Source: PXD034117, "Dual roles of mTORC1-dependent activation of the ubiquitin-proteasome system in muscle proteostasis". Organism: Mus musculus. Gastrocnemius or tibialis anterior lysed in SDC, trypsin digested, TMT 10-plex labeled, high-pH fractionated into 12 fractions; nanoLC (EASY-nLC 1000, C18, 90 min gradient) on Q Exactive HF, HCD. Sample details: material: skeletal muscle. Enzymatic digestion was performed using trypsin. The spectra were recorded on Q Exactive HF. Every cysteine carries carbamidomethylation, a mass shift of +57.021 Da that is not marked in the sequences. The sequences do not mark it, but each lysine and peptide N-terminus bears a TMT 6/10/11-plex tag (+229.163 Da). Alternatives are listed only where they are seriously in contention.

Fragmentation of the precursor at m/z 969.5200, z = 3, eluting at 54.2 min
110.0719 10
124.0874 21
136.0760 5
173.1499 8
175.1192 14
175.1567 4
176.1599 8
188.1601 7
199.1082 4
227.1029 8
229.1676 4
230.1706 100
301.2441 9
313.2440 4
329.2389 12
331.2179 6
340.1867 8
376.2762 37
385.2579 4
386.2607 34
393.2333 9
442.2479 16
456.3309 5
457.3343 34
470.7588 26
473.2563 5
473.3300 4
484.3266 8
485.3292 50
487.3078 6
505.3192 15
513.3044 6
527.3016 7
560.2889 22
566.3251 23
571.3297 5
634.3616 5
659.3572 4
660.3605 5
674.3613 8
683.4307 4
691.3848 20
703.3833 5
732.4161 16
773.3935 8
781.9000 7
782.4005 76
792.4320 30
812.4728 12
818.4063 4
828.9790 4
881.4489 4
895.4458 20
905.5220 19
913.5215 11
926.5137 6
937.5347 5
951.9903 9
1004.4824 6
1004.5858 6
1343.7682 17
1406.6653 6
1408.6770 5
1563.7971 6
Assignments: tag ion at 230.1706, b10^2 at 782.4005, y1 at 376.2762, y5 at 792.4320, b6^2 at 566.3251, b3 at 560.2889, b12^2 at 895.4458, y4 at 691.3848, y6 at 905.5220, y10 at 1343.7682, y2 at 505.3192, b13^2 at 951.9903, b10-H2O^2 at 773.3935, b8^2 at 674.3613, PEL internal at 340.1867, b10 at 1563.7971, y7 at 1004.5858, b1 at 331.2179, y2-H2O at 487.3078, y3 at 634.3616, b4 at 659.3572
Top candidate: TNDVKDSETDPELVITGEEK, 0.99
PTMs: only the fixed ones; Elemental formula: C116[13C]12H211N26[15N]3O46; Calculated monoisotopic mass: 2905.5377 Da; Precursor error: +0.2 ppm; Matched intensity: 51%; Organism: Mus musculus; Measured neutral mass: 2905.538 Da